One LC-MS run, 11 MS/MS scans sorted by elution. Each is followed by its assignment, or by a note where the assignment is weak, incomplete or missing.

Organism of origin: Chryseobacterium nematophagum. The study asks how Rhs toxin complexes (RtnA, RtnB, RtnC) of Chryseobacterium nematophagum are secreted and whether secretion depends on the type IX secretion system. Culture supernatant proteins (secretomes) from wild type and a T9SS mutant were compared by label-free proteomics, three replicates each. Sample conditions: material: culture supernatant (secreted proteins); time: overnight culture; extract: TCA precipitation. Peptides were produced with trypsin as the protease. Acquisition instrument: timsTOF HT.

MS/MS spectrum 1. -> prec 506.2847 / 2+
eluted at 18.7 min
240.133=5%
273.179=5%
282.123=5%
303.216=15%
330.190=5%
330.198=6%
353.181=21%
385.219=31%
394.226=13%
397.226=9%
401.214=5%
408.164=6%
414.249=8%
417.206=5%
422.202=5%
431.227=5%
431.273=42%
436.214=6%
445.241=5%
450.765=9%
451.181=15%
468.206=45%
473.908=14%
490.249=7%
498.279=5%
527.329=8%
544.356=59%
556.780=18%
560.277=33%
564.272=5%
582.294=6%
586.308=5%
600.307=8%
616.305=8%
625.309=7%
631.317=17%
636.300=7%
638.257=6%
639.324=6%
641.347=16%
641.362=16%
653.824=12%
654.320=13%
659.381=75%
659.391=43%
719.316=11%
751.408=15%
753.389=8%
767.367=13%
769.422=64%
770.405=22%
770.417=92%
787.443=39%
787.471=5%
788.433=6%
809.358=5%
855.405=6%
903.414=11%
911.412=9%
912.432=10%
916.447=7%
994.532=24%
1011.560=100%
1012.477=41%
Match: [-17.0265]-QLQDLQKR
Estimated probability: 99%
Alternatives: none
Assigned peaks: [(303.22, "y(2)"), (330.20, "y(5)^2"), (353.18, "b(3)"), (385.22, "y(6)-18^2"), (394.23, "y(6)^2"), (414.25, "y(3)-17"), (431.27, "y(3)"), (450.77, "y(7)^2"), (451.18, "b(4)-17"), (468.21, "b(4)"), (527.33, "y(4)-17"), (544.36, "y(4)"), (564.27, "b(5)-17"), (641.36, "y(5)-18"), (659.38, "y(5)"), (769.42, "y(6)-18"), (770.42, "y(6)-17"), (787.44, "y(6)"), (1011.56, "prec")]

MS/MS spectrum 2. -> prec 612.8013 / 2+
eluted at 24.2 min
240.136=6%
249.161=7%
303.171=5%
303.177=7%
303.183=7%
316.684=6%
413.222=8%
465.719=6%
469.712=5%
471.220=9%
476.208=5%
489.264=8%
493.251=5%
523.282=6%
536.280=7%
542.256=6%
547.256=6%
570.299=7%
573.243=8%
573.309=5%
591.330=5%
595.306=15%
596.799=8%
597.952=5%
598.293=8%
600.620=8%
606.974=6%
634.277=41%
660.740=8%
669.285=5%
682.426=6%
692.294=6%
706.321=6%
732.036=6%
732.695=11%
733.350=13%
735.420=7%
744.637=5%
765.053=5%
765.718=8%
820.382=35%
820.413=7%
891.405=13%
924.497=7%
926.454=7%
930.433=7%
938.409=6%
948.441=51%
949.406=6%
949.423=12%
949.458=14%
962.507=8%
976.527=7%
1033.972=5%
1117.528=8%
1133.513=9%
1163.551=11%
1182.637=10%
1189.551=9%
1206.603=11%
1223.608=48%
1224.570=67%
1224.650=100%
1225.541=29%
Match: YLGASVSEDQR
Estimated probability: 99%
Alternatives: none
Assigned peaks: [(249.16, "a(2)"), (303.18, "y(2)"), (465.72, "y(9)-18^2"), (547.26, "y(4)"), (573.31, "b(6)-18"), (634.28, "y(5)"), (733.35, "y(6)"), (820.38, "y(7)"), (891.41, "y(8)"), (930.43, "y(9)-18"), (948.44, "y(9)")]

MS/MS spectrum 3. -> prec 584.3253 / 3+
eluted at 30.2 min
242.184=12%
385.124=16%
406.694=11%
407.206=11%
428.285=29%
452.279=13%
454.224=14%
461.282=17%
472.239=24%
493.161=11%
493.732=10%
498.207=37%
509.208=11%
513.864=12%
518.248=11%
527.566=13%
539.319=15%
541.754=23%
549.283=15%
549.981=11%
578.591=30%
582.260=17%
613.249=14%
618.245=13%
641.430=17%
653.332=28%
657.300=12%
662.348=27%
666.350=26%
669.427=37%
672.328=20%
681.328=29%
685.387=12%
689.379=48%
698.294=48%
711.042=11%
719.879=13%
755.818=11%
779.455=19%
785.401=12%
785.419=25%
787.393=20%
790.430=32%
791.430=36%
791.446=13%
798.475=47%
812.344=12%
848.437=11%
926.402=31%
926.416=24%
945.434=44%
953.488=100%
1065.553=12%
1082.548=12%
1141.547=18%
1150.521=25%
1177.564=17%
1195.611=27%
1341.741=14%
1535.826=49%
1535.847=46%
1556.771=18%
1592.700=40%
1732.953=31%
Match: SKVIQLEYTDLKGEK
Estimated probability: 99%
Alternatives: none
Assigned peaks: [(428.29, "b(4)"), (539.32, "b(5)-17"), (641.43, "a(6)"), (653.33, "y(11)-18^2"), (662.35, "y(11)^2"), (669.43, "b(6)"), (689.38, "y(6)"), (790.43, "y(7)"), (798.48, "b(7)"), (953.49, "y(8)"), (1082.55, "y(9)"), (1195.61, "y(10)"), (1535.83, "y(13)")]

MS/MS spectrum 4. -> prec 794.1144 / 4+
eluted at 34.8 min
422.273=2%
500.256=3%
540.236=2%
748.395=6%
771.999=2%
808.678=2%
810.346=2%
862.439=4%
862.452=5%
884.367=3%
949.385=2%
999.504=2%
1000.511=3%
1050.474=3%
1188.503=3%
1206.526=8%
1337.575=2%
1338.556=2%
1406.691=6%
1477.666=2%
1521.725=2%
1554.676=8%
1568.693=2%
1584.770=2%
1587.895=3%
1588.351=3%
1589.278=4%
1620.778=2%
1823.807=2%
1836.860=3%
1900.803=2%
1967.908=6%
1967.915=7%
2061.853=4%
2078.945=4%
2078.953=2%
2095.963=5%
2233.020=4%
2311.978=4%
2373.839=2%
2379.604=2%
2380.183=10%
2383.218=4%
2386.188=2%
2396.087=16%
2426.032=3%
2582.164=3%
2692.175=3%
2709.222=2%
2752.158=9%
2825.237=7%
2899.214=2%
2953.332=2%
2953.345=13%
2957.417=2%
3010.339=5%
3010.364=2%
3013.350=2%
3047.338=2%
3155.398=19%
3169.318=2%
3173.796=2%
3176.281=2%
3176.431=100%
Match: YGKDQADYHQMTDVDMYIHNPNDFKK
Estimated probability: 99%
Alternatives: none
Assigned peaks: [(422.27, "y(3)"), (500.26, "y(8)^2"), (748.40, "y(6)"), (862.44, "y(7)"), (884.37, "b(15)^2"), (999.50, "y(8)"), (1188.50, "b(10)-18"), (1206.53, "b(10)"), (1337.58, "b(11)"), (1406.69, "y(11)"), (1521.73, "y(12)"), (1620.78, "y(13)"), (1836.86, "y(15)"), (1967.91, "y(16)"), (2061.85, "b(17)"), (2078.95, "y(17)-17"), (2095.96, "y(17)"), (2233.02, "y(18)"), (2311.98, "b(19)"), (2396.09, "y(19)"), (2426.03, "b(20)"), (2582.16, "y(21)"), (2692.18, "y(22)-18"), (2752.16, "b(23)"), (2825.24, "y(23)"), (2899.21, "b(24)"), (2953.33, "y(24)"), (3010.34, "y(25)")]

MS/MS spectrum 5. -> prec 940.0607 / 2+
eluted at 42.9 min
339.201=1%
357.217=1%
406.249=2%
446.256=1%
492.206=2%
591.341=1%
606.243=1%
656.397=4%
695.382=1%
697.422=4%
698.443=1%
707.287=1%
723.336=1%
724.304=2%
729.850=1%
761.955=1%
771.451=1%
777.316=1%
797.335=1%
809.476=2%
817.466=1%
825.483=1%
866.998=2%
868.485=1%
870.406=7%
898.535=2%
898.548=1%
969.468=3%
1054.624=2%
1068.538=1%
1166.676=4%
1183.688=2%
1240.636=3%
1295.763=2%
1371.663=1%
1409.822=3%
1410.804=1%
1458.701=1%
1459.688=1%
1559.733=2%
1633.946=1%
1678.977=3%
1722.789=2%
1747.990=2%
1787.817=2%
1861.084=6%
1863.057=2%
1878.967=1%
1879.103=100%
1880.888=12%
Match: LSGVINIQGVKNPIEVAK
Estimated probability: 90%
Alternatives: none
Assigned peaks: [(339.20, "b(4)-18"), (357.22, "b(4)"), (446.26, "y(4)"), (656.40, "y(6)"), (697.42, "b(7)"), (761.96, "y(14)^2"), (825.48, "b(8)"), (867.00, "b(17)^2"), (898.54, "y(8)"), (1054.62, "y(10)"), (1295.76, "y(12)"), (1409.82, "y(13)"), (1678.98, "y(16)"), (1747.99, "y(17)-18"), (1879.10, "prec")]
Likely co-fragmented peptide: ASYTSMTAVVFSDDMKK, charge 2, m/z 940.94; its peaks: y(3) 406.25, y(6) 723.34, y(7) 870.41, y(8) 969.47, y(9) 1068.54, y(12) 1371.66, y(13) 1458.70, y(14) 1559.73

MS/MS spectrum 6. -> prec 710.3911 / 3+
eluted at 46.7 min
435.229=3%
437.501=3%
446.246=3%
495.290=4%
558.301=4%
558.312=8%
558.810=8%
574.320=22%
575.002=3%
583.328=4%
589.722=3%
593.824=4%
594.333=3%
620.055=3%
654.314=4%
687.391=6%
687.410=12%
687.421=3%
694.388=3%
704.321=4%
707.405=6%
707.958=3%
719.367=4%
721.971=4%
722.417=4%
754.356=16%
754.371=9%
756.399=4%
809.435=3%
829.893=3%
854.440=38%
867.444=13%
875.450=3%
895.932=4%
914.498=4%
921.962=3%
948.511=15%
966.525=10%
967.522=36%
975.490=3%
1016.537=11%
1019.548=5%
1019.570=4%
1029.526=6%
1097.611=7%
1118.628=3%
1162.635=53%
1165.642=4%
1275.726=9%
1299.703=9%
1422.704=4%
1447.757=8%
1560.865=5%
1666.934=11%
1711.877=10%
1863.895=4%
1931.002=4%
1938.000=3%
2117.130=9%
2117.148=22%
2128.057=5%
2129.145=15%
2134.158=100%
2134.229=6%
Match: TQDKPGQVLPVVITVYEDK
Estimated probability: 90%
Alternatives: none
Assigned peaks: [(495.29, "int. PGQVL"), (754.36, "y(6)"), (854.44, "b(8)"), (867.44, "y(7)"), (948.51, "y(8)-18"), (966.53, "y(8)"), (967.52, "b(9)"), (1162.64, "y(10)"), (1275.73, "y(11)"), (2129.15, "prec")]

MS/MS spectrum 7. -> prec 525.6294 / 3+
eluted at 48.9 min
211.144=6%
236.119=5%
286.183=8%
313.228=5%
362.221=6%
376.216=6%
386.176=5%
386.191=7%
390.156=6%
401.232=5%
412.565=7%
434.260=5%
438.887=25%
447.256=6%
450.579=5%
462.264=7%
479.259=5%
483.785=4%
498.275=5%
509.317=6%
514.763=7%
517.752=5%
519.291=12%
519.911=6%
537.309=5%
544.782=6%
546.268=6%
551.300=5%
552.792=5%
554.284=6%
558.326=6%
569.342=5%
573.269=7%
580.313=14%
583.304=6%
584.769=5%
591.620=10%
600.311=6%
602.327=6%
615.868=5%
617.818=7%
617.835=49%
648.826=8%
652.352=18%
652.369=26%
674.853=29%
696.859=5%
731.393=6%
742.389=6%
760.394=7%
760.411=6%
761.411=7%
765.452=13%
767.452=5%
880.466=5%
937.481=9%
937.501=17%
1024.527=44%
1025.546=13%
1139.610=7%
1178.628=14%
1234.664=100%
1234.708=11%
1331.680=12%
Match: LLNPLSGDLAFMRK
Estimated probability: 99%
Alternatives: none
Assigned peaks: [(211.14, "int. PL"), (286.18, "y(2)-17"), (313.23, "a(3)"), (434.26, "y(3)"), (617.84, "y(11)^2"), (652.35, "y(5)"), (674.85, "y(12)^2"), (731.39, "y(13)^2"), (765.45, "y(6)"), (880.47, "y(7)"), (937.50, "y(8)"), (1024.53, "y(9)"), (1234.66, "y(11)"), (1331.68, "y(12)-17")]

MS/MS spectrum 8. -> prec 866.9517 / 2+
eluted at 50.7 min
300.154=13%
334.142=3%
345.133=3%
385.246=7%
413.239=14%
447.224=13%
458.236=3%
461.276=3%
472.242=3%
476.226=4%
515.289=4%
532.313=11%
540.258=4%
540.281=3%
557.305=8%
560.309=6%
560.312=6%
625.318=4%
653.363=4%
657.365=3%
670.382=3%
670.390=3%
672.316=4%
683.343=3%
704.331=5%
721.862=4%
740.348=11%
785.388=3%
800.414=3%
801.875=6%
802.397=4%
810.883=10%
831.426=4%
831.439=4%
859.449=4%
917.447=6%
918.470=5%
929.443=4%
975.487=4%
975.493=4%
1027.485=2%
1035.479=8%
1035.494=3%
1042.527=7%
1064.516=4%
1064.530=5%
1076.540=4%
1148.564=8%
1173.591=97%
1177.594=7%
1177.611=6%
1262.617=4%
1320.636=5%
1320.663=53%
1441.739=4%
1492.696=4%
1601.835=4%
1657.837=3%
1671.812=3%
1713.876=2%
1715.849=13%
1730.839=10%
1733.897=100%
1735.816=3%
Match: EGLFLEGQAIYLHDK
Estimated probability: 60%
Alternatives: none
Assigned peaks: [(300.15, "b(3)"), (447.22, "b(4)"), (461.28, "int. AIYL"), (532.31, "a(5)"), (560.31, "b(5)"), (785.39, "b(14)-17^2"), (1173.59, "y(10)")]

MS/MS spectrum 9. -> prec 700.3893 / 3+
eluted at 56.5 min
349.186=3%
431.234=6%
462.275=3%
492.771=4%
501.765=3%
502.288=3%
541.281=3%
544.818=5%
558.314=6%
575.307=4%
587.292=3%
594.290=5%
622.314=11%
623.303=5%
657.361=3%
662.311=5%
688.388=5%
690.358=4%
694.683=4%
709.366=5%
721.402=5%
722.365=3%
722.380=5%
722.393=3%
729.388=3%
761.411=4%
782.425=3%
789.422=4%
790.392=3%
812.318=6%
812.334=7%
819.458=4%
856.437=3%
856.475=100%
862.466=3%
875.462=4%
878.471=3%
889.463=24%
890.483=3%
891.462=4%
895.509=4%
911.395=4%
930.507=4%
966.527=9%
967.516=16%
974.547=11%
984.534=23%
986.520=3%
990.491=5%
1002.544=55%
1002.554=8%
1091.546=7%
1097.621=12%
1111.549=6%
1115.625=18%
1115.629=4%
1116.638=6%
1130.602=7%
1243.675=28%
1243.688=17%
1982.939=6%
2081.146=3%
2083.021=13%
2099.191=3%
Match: YGKLPMAQLIQPAIDLAEK
Estimated probability: 99%
Alternatives: none
Assigned peaks: [(349.19, "b(3)"), (462.28, "b(4)"), (492.77, "y(9)^2"), (541.28, "int. PMAQL"), (558.31, "b(10)^2"), (575.31, "y(5)"), (688.39, "y(6)"), (690.36, "b(6)"), (761.41, "b(7)"), (819.46, "y(15)^2"), (856.48, "y(8)"), (889.46, "b(8)"), (966.53, "y(9)-18"), (967.52, "y(9)-17"), (974.55, "a(9)"), (984.53, "y(9)"), (1002.54, "b(9)"), (1097.62, "y(10)"), (1115.63, "b(10)"), (1243.69, "b(11)")]

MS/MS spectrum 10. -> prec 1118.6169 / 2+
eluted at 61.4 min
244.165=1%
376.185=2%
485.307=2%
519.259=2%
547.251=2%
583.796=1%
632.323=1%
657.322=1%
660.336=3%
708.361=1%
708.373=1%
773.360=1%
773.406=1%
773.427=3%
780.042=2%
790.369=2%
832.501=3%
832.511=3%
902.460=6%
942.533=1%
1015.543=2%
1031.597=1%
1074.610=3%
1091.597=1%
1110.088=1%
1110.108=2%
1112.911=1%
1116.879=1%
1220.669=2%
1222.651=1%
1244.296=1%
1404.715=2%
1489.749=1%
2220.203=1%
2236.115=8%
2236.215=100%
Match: VANDFIIEIFNQPIHLQPK
Estimated probability: 99%
Alternatives: none
Assigned peaks: [(244.17, "y(2)"), (485.31, "y(4)"), (519.26, "a(5)"), (547.25, "b(5)"), (660.34, "b(6)"), (773.43, "b(7)"), (832.50, "y(7)"), (902.46, "b(8)"), (1015.54, "b(9)"), (1074.61, "y(9)"), (1110.09, "prec-17^2"), (1404.72, "b(12)"), (2236.22, "prec")]

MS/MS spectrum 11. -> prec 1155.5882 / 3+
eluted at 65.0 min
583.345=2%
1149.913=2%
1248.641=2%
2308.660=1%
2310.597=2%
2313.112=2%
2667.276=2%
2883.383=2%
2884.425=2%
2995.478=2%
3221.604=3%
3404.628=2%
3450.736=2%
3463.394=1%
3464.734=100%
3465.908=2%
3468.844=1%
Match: IEAGVINTGDPVDIVGMGDEKLTSTITGVEMFR
Estimated probability: 60%
Alternatives: none
Assigned peaks: [(583.35, "b(6)"), (1149.91, "prec-17^3"), (2667.28, "y(25)"), (2995.48, "y(28)"), (3464.73, "prec")]